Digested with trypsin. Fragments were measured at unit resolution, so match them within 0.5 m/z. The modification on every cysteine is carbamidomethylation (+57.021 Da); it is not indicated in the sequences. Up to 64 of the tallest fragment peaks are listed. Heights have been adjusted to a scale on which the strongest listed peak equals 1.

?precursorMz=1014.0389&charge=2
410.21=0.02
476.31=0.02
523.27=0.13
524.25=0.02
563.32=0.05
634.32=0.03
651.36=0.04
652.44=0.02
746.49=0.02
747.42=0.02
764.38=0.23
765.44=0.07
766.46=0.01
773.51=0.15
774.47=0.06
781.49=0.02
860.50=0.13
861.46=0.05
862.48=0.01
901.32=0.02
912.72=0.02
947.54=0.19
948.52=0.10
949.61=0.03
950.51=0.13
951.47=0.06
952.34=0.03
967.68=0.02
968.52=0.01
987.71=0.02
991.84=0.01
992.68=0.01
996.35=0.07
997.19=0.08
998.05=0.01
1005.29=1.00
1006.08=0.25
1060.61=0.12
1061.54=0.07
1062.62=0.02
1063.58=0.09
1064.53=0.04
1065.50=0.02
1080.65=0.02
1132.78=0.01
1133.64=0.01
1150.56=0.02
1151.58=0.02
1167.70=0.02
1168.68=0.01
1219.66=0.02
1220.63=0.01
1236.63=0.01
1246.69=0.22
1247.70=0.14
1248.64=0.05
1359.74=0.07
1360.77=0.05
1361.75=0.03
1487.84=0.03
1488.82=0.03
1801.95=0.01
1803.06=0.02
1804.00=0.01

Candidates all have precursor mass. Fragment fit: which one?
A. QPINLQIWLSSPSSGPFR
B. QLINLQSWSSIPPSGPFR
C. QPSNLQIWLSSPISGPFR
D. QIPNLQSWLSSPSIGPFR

Which one? C, QPSNLQIWLSSPISGPFR. Per candidate, the matched b and y ions number 7 for A, 4 for B, 16 for C and 11 for D.

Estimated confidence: firm
Fragment assignments: 1005.29 precursor-H2O^2 | 764.38 b(7)-NH3 | 1246.69 y(11) | 947.54 y(9) | 773.51 y(7) | 1247.70 y(11) isotope | 860.50 y(8) | 523.27 b(5)-NH3 | 950.51 b(8)-NH3 | 1060.61 y(10) | 948.52 y(9) isotope | 1063.58 b(9)-NH3 | 765.44 b(7)-NH3 isotope | 1061.54 y(10) isotope | 1359.74 y(12) | 774.47 y(7) isotope | 951.47 b(8)-NH3 isotope | 861.46 y(8) isotope | 563.32 y(5) | 1360.77 y(12) isotope | 651.36 b(6)-NH3 | 1064.53 b(9)-NH3 isotope | 1487.84 y(13) | 1488.82 y(13) isotope | 476.31 y(4) | 524.25 b(5)-NH3 isotope | 1150.56 b(10)-NH3 | 652.44 b(6)-NH3 isotope | 1080.65 b(9) | 410.21 b(4)-NH3 | 781.49 b(7) | 1151.58 b(10)-NH3 isotope | 1236.63 b(11)-H2O